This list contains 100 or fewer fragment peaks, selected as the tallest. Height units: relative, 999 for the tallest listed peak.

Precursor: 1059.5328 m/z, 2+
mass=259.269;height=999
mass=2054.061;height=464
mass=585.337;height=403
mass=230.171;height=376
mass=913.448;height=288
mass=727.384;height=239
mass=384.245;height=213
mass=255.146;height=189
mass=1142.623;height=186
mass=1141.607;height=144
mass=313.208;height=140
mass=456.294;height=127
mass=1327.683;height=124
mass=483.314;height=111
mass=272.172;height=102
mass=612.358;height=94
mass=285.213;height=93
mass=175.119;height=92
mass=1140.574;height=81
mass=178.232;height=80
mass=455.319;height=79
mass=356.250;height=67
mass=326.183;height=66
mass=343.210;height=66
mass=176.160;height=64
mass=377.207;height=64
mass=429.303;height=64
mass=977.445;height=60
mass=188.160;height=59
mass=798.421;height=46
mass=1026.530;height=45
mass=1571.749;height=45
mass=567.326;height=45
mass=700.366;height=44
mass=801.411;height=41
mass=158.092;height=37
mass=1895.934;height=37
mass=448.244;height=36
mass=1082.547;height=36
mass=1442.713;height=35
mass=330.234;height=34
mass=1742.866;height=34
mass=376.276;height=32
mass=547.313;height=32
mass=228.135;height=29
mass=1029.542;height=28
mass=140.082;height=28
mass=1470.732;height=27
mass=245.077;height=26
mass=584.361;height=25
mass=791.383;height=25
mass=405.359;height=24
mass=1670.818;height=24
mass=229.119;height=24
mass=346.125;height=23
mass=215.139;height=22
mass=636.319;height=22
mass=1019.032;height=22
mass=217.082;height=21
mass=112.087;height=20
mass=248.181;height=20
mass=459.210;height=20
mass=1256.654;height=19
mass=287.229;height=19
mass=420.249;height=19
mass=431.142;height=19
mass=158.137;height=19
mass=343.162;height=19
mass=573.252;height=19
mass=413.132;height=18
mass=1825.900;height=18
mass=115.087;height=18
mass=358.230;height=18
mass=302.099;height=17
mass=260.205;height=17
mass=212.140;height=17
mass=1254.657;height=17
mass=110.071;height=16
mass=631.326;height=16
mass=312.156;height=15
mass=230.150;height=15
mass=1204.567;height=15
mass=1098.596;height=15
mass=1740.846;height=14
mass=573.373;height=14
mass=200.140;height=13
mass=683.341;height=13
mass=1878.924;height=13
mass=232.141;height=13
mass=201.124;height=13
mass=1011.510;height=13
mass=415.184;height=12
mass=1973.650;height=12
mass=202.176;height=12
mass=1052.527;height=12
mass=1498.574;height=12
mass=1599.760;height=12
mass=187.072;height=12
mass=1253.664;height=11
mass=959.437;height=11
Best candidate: [TMT6plex]-M[Oxidation]AVEDADLNITDEIAPR
Est. probability: 0.99
Next best: nothing close
Elemental formula: C86[13C]4H149N22[15N]O33S
Error: -0.1 ppm
Matched intensity: 51%
Backbone bonds with an ion: 15 of 16
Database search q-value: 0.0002
From protein: 3-oxoacyl-[acyl-carrier-protein] synthase 2 (fabF, O34340)
Position in protein: 84-100
Observed mass: 2117.051 Da
Order not fixed by the main ion series: L8-N9
Fragment matches: 112.087 = Imm-R-NH3 | 158.092 = y(1)-NH3 | 175.119 = y(1) | 230.171 = intact tag | 255.146 = y(2)-NH3 | 272.172 = y(2) | 302.099 = internal-DAD | 326.183 = y(3)-NH3 | 343.162 = internal-DLN | 343.210 = y(3) | 346.125 = internal-TDE | 377.207 = b(1) | 384.245 = b(2)-CH4SO | 415.184 = internal-AVED | 420.249 = a(2) | 431.142 = internal-EDAD | 448.244 = b(2) | 456.294 = y(4) | 459.210 = internal-ITDE | 483.314 = b(3)-CH4SO | 547.313 = b(3) | 567.326 = y(5)-H2O | 585.337 = y(5) | 612.358 = b(4)-CH4SO | 683.341 = y(6)-NH3 | 700.366 = y(6) | 727.384 = b(5)-CH4SO | 791.383 = b(5) | 798.421 = b(6)-CH4SO | 801.411 = y(7) | 913.448 = b(7)-CH4SO | 959.437 = b(7)-H2O | 977.445 = b(7) | 1011.510 = y(9)-NH3 | 1026.530 = b(8)-CH4SO | 1140.574 = b(9)-CH4SO | 1204.567 = b(9) | 1253.664 = b(10)-CH4SO | 1254.657 = b(10)-CH4SO isotope | 1256.654 = y(11) | 1327.683 = y(12) | 1442.713 = y(13) | 1571.749 = y(14) | 1670.818 = y(15)

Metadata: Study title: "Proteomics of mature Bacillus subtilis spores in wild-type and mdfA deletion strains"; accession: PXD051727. The sample is from Bacillus subtilis PY79. Experimental condition: strain: PY79; material: mature spores; extract: high pH reversed-phase peptide fraction; fraction: 1. The digest was prepared with trypsin. What were the spectra measured on? Orbitrap Fusion.